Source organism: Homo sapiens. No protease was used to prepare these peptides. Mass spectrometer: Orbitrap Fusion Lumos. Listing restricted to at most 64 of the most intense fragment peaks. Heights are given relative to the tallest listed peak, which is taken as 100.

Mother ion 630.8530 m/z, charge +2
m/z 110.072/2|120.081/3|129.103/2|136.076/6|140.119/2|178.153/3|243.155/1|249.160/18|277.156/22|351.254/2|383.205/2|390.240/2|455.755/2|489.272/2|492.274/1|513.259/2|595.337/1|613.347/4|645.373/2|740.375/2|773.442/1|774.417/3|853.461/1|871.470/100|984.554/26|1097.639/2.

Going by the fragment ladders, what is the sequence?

The neutral mass calculated from the precursor m/z 630.8530 and charge 2+ is 1259.691 Da.

y ladder from the C-terminus, baseline water + proton = 19.018:
y? 489.272: +470.254 = a stretch of undetermined residues
y? 645.373: +156.101 = R
y? 774.417: +129.044 = E
y? 871.470: +97.053 = P
y? 984.554: +113.084 = L/I
y? 1097.639: +113.085 = L/I
From: last y ion; to: whole peptide (MH+); difference: 163.06 = Y

b ions, from the N-terminus, starting at a proton (1.007):
b2 277.156: +276.149 = possibly L/I + Y (order not shown)
b3 390.240: +113.084 = L/I

What the steps support is YLLPER<gap 470.254>; they leave the rest open. L stands for leucine or isoleucine, which have the same mass.

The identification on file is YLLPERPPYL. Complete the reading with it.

470.254: PPYL, 470.253 by calculation
The peptide's calculated mass is 1259.691 Da.

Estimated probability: 0.99
Interpreted peaks: 871.470 is y7, 984.554 is y8, 277.156 is b2, 249.160 is a2, 136.076 is immonium Y, 774.417 is y6, 740.375 is PERPPY internal, 489.272 is y4, 383.205 is PER internal, 1097.639 is y9, 390.240 is b3, 645.373 is y5, 853.461 is y7-H2O